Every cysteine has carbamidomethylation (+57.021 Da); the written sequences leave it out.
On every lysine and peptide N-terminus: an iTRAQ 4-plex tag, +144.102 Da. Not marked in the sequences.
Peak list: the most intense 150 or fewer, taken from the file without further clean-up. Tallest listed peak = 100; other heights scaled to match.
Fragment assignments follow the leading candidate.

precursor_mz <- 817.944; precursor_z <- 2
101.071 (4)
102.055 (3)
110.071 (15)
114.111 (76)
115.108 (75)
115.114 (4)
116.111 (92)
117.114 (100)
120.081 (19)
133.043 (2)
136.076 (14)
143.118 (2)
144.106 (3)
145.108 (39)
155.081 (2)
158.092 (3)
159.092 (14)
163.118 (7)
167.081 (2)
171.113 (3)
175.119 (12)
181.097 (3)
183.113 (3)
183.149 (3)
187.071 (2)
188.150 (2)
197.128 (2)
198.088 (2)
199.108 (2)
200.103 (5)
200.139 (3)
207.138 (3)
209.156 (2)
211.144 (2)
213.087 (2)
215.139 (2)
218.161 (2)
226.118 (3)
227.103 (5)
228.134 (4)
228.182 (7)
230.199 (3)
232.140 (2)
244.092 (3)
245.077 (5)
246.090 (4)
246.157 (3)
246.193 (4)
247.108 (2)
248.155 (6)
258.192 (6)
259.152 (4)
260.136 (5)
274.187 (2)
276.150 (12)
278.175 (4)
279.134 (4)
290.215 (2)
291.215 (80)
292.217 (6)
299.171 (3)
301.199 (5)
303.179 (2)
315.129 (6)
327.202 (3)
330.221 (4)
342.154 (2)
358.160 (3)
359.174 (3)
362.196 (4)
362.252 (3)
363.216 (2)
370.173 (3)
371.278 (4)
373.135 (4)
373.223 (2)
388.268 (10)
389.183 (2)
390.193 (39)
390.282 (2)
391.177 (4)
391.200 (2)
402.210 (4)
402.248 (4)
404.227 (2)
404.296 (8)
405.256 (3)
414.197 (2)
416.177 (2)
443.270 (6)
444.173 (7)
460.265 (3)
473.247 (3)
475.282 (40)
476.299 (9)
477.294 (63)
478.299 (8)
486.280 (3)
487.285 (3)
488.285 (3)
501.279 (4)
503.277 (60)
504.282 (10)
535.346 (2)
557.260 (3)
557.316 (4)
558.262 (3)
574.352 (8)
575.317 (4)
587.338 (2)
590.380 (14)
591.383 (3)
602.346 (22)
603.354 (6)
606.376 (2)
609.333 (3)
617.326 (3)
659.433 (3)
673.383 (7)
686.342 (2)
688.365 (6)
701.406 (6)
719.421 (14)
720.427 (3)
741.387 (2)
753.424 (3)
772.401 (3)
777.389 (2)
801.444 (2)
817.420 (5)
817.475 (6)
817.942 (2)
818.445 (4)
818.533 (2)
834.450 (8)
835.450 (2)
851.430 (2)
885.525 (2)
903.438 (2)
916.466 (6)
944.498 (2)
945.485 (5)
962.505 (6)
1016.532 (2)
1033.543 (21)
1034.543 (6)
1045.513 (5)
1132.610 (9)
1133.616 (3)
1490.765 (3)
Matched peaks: 291.215: y1+ | 477.294: y2+ | 590.380: y3+ | 719.421: y4+ | 834.450: y5+ | 962.505: y6+ | 1033.543: y7+ | 1132.610: y8+ | 276.150: b1+ | 390.193: b2+ | 503.277: b3+ | 602.346: b4+ | 673.383: b5+ | 801.444: b6+ | 916.466: b7+ | 1045.513: b8+ | 274.187: y1-NH3+ | 460.265: y2-NH3+ | 701.406: y4-H2O+ | 944.498: y6-H2O+ | 945.485: y6-NH3+ | 473.247: y6-NH3++ | 248.155: a1+ | 362.196: a2+ | 475.282: a3+ | 574.352: a4+ | 817.942: p++ | 143.118: internal-VA-CO | 171.113: internal-VA | 200.103: internal-AQ | 200.139: internal-NL-CO | 228.134: internal-NL | 244.092: internal-QD | 245.077: internal-DE | 299.171: internal-VAQ | 315.129: internal-AQD | 327.202: internal-NLV | 358.160: internal-DEI | 373.135: internal-QDE | 414.197: internal-VAQD | 444.173: internal-AQDE | 101.071: immonium Q | 102.055: immonium E | 159.092: immonium W | 145.108: cleaved tag | 114.111: tag reporter | 115.108: tag reporter | 115.114: tag reporter | 116.111: tag reporter | 117.114: tag reporter | 292.217: y1+ isotope | 391.200: b2+ isotope | 478.299: y2+ isotope | 504.282: b3+ isotope | 591.383: y3+ isotope | 603.354: b4+ isotope | 720.427: y4+ isotope | 835.450: y5+ isotope | 1034.543: y7+ isotope | 1133.616: y8+ isotope
What it could be:
1. MNLVAQDEIWK [0.99]
Elemental formula: C68[13C]6H119N17[15N]2O20S
Intensity explained: 74%
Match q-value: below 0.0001
Measured neutral mass: 1633.873 Da
Order taken from the database: none

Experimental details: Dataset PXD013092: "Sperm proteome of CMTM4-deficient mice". The sample derives from Mus musculus. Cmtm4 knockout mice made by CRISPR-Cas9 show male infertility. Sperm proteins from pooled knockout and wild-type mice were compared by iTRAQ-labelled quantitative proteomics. Conditions of this sample: material: sperm; itraq mix: Cmtm4 knockout and wild type. Proteins were subjected to digestion with trypsin. Acquisition instrument: Q Exactive.